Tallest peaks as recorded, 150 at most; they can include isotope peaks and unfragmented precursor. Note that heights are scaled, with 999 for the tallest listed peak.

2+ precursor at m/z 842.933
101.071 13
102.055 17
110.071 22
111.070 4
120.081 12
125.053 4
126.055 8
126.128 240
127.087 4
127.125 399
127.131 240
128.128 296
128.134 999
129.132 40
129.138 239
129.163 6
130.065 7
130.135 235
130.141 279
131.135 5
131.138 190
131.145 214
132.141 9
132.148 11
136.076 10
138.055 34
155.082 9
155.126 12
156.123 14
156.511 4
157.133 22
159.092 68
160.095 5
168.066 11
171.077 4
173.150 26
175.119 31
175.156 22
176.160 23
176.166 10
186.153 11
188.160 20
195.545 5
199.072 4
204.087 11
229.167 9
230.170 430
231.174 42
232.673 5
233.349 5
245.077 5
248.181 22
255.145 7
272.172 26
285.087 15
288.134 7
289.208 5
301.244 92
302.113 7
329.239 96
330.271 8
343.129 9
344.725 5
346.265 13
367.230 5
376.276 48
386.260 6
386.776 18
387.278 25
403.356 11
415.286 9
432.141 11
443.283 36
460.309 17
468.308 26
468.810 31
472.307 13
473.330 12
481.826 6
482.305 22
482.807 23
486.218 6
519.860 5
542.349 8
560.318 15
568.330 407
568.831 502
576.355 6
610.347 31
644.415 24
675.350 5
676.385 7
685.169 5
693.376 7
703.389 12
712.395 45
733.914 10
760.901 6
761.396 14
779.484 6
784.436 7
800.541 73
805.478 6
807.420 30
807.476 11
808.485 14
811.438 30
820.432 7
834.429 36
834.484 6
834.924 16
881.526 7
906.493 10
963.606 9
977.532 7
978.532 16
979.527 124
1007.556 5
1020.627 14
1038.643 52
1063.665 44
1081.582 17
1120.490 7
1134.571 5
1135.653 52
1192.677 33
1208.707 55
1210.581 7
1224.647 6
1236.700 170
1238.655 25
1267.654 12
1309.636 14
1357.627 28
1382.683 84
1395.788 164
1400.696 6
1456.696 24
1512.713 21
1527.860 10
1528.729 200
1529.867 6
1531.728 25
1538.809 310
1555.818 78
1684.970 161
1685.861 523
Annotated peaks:
329.239 b1
443.283 b2
800.541 b3
963.606 b4
1020.627 b5
1135.653 b6
568.330 b6++
1236.700 b7
245.077 y2-H2O
610.347 b7-NH3++
760.901 b9-NH3++
301.244 a1
415.286 a2
1208.707 a7
834.429 prec-NH3++
693.376 internal K(tmt)YGD
102.055 imm(E)
136.076 imm(Y)
159.092 imm(W)
230.170 tag ion
126.128 tag reporter
127.125 tag reporter
127.131 tag reporter
128.128 tag reporter
128.134 tag reporter
129.132 tag reporter
129.138 tag reporter
130.135 tag reporter
130.141 tag reporter
131.135 tag reporter
131.138 tag reporter
131.145 tag reporter
132.141 tag reporter isotope
132.148 tag reporter isotope
160.095 imm(W) isotope
231.174 tag ion isotope
568.831 b6++ isotope
834.924 prec-NH3++ isotope
Putative peptide: (tmt)-VNK(tmt)YGDTWDE - 0.99
PTMs: a TMT 6/10/11-plex tag on the N-terminus and a TMT 6/10/11-plex tag on K3
Formula: C70[13C]8H115N15[15N]2O24
Monoisotopic mass: 1683.8510 Da
Bonds covered: 7 of 9
Protein: OCIA domain-containing protein 1 (OCIAD1, Q9NX40)
Neutral mass: 1683.851 Da

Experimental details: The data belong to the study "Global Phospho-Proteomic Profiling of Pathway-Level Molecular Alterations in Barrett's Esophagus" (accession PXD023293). Species sampled: Homo sapiens. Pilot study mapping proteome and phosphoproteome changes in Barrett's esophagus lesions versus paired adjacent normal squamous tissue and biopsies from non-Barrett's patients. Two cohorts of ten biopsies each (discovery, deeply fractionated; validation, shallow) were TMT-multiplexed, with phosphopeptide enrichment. The sample: material: esophageal biopsy; multiplexed: Barrett's esophagus, paired adjacent normal and non-Barrett's control biopsies. The protease here was trypsin. What were the spectra measured on? Q Exactive HF-X. The software merged each recognised isotope cluster into one peak at charge 1.